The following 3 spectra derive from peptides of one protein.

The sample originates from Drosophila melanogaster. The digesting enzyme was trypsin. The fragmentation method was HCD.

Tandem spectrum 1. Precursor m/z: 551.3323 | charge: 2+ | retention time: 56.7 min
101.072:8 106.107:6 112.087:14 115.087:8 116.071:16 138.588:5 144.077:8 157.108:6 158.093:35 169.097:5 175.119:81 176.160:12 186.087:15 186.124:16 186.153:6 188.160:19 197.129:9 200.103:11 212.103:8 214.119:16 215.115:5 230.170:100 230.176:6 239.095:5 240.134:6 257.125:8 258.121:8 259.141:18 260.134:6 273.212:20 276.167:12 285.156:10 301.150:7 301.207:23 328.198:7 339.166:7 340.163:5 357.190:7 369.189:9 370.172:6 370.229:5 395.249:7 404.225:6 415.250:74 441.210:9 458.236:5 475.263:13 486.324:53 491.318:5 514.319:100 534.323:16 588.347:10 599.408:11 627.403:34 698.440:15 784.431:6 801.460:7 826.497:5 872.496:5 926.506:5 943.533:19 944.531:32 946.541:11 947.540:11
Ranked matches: {"[+229.1629]-ANVIAQTR": "99%"}
Fragment ions: 175.119 [y1]; 276.167 [y2]; 404.225 [y3]; 475.263 [y4]; 588.347 [y5]; 801.460 [y7]; 301.207 [b1]; 415.250 [b2]; 514.319 [b3]; 627.403 [b4]; 698.440 [b5]; 826.497 [b6]; 157.108 [y1-H2O]; 158.093 [y1-NH3]; 259.141 [y2-NH3]; 458.236 [y4-NH3]; 784.431 [y7-NH3]; 273.212 [a1]; 486.324 [a3]; 599.408 [a4]; 186.124 [int NV-CO]; 200.103 [int AQ]; 214.119 [int NV]; 301.150 [int AQT]; 101.072 [Imm-Q]; 112.087 [Imm-R-NH3]; 230.170 [cleaved tag]

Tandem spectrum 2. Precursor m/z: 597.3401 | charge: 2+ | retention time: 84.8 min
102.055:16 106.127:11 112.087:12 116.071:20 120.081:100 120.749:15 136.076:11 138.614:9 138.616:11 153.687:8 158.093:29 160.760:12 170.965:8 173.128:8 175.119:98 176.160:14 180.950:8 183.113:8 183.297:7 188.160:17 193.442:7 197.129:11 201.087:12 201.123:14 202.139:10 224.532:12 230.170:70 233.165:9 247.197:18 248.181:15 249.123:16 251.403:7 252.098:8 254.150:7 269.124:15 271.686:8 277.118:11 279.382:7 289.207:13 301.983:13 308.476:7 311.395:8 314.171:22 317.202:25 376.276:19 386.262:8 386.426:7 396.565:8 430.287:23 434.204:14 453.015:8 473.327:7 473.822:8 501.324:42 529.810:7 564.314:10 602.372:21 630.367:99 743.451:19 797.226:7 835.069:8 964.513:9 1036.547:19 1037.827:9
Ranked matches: {"[+229.1629]-SLAEIFER": "99%"}
Fragment ions: 175.119 [y1]; 564.314 [y4]; 317.202 [b1]; 430.287 [b2]; 501.324 [b3]; 630.367 [b4]; 743.451 [b5]; 158.093 [y1-NH3]; 434.204 [y3-NH3]; 289.207 [a1]; 473.327 [a3]; 602.372 [a4]; 201.087 [int AE]; 249.123 [int FE-CO]; 277.118 [int FE]; 314.171 [int LAE]; 102.055 [Imm-E]; 112.087 [Imm-R-NH3]; 120.081 [Imm-F]; 230.170 [cleaved tag]

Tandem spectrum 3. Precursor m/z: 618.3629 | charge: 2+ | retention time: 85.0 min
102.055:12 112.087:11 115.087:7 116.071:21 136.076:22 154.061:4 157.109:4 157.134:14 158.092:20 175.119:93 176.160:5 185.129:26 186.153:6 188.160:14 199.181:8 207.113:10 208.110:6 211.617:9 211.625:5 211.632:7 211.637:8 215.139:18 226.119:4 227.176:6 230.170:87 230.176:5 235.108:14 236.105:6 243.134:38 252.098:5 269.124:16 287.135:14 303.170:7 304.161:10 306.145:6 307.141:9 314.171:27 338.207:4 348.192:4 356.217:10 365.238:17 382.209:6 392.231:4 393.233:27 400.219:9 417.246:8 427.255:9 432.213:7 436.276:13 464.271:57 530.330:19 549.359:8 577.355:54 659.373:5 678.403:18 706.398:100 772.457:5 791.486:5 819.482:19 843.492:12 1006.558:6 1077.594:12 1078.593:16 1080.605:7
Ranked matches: {"[+229.1629]-YALELLER": "99%"}
Fragment ions: 175.119 [y1]; 304.161 [y2]; 417.246 [y3]; 530.330 [y4]; 659.373 [y5]; 772.457 [y6]; 843.492 [y7]; 393.233 [b1]; 464.271 [b2]; 577.355 [b3]; 706.398 [b4]; 819.482 [b5]; 157.109 [y1-H2O]; 158.092 [y1-NH3]; 287.135 [y2-NH3]; 400.219 [y3-NH3]; 365.238 [a1]; 436.276 [a2]; 549.359 [a3]; 678.403 [a4]; 791.486 [a5]; 157.134 [int AL-CO]; 185.129 [int AL]; 199.181 [int LL-CO]; 215.139 [int LE-CO]; 227.176 [int LL]; 243.134 [int LE]; 314.171 [int ALE]; 338.207 [int LEL-H2O]; 356.217 [int LEL]; 427.255 [int ALEL]; 102.055 [Imm-E]; 112.087 [Imm-R-NH3]; 136.076 [Imm-Y]; 230.170 [cleaved tag]

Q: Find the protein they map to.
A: Protein mahjong (mahj, Q9W2F2).